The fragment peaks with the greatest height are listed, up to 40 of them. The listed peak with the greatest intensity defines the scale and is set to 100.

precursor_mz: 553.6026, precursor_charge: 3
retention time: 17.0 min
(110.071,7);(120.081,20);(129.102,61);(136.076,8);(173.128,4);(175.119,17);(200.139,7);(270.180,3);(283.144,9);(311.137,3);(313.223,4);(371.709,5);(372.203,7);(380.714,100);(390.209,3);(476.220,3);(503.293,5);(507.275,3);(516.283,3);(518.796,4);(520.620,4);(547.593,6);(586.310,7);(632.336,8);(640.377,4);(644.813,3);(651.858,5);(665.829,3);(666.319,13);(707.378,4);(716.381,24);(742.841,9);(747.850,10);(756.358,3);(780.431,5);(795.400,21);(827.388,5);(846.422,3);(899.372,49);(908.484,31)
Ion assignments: 380.714 (y5 2+), 899.372 (b7), 120.081 (immonium F), 175.119 (y1), 666.319 (y10-NH3 2+), 747.850 (y11-NH3 2+), 742.841 (b11 2+), 283.144 (a2), 632.336 (y4), 136.076 (immonium Y), 372.203 (y5-NH3 2+), 586.310 (internal-DKRW), 547.593 (precursor-H2O 3+), 371.709 (y5-H2O 2+), 665.829 (y10-H2O 2+), 756.358 (y11 2+), 516.283 (y7 2+), 507.275 (y7-H2O 2+), 311.137 (b2), 476.220 (y3)
What it could be:
1) FYAMDRDKRWDR	0.99
Elemental formula: C73H107N23O20S; Explained intensity: 58%; Cleavages seen: 7 of 11; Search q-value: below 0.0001; Protein: 2,3-bisphosphoglycerate-independent phosphoglycerate mutase (gpmI, B2UMU5); Precursor neutral mass: 1657.786 Da; Order taken from the database: A3-D5, R6-D7, W10-D11
Likely also present: AKLYELGGTR [z=2] - 200.139 (b2), 313.223 (b3), 390.209 (y4), 503.293 (y5), 795.400 (y7), 908.484 (y8)

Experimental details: Organism: Akkermansia muciniphila ATCC BAA-835. Sample conditions: strain: MucT (ATCC BAA-835); material: cells; medium: basal medium; treatment: vehicle control; time: 21 h. Peptides were produced with trypsin as the protease. Acquisition: HCD on Orbitrap Exploris 480.